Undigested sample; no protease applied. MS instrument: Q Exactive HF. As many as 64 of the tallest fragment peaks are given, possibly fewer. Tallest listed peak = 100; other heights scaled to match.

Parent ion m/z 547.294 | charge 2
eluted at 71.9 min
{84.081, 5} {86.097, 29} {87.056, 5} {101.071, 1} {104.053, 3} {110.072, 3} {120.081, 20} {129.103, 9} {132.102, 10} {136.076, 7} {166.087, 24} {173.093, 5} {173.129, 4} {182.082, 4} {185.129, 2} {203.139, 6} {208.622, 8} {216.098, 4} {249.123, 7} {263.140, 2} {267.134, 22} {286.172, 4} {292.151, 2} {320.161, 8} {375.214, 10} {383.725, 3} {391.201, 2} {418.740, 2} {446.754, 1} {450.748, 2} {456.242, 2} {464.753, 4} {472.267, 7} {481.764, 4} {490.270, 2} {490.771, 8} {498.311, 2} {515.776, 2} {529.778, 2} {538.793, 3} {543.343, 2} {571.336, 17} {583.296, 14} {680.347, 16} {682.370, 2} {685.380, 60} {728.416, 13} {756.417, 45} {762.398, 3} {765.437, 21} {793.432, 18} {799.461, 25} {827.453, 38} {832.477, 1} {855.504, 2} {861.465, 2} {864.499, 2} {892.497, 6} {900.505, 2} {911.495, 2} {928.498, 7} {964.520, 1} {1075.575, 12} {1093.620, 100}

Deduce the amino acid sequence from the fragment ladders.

Precursor (2+) at m/z 547.294: neutral mass 1092.573 Da.

Beginning at a proton (1.007), read the b ions from the N-terminus:
b? 375.214: +374.207 = a gap of unknown composition
b? 472.267: +97.053 = P
b? 571.336: +99.069 = V
b? 685.380: +114.044 = N
b? 756.417: +71.037 = A
b? 827.453: +71.036 = A
b? 928.498: +101.045 = T
Delta mass, final b ion to full peptide (MH+ minus water): 147.07 = F

That gives [gap 374.207]PVNAATF; these steps do not settle the rest.

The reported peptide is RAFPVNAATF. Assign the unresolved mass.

RAF accounts for the 374.207 gap (calc. 374.207).
The whole peptide comes to 1092.572 Da, against 1092.573 measured.

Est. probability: 99%
Fragment matches:
- 166.087: y1+
- 267.134: y2+
- 375.214: b3+
- 472.267: b4+
- 571.336: b5+
- 286.172: b5++
- 685.380: b6+
- 756.417: b7+
- 827.453: b8+
- 928.498: b9+
- 464.753: b9++
- 249.123: y2-H2O+
- 320.161: y3-H2O+
- 391.201: y4-H2O+
- 456.242: b9-NH3++
- 543.343: a5+
- 799.461: a8+
- 900.505: a9+
- 173.093: internal-AT
- 87.056: imm(N)
- 120.081: imm(F)